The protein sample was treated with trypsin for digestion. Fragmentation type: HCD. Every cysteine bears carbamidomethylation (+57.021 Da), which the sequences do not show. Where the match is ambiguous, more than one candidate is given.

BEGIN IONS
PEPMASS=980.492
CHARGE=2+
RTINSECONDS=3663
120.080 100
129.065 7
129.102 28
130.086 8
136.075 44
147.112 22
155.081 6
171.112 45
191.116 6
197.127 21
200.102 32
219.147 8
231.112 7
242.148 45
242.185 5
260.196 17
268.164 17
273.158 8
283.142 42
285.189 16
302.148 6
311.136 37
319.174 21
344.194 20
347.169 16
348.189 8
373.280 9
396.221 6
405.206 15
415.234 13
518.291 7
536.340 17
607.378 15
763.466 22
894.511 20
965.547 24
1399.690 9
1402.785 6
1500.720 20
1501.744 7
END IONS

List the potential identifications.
{"IGAAFTDDGFAMGVAYILK": "confident"}

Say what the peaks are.
* 120.080 = imm. F
* 129.065 = int(GA)
* 129.102 = y1-H2O
* 130.086 = y1-NH3
* 136.075 = imm. Y
* 147.112 = y1
* 171.112 = b2
* 200.102 = int(GAA)
* 242.148 = b3
* 242.185 = y2-H2O
* 260.196 = y2
* 347.169 = int(GAAF)
* 348.189 = int(AYI)
* 373.280 = y3
* 536.340 = y4
* 607.378 = y5
* 763.466 = y7
* 894.511 = y8
* 965.547 = y9
* 1399.690 = y13
* 1500.720 = y14

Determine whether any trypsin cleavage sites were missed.
No site was missed.

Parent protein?
WASH complex subunit 4 (WASHC4, Q2M389), residues 1041 to 1059.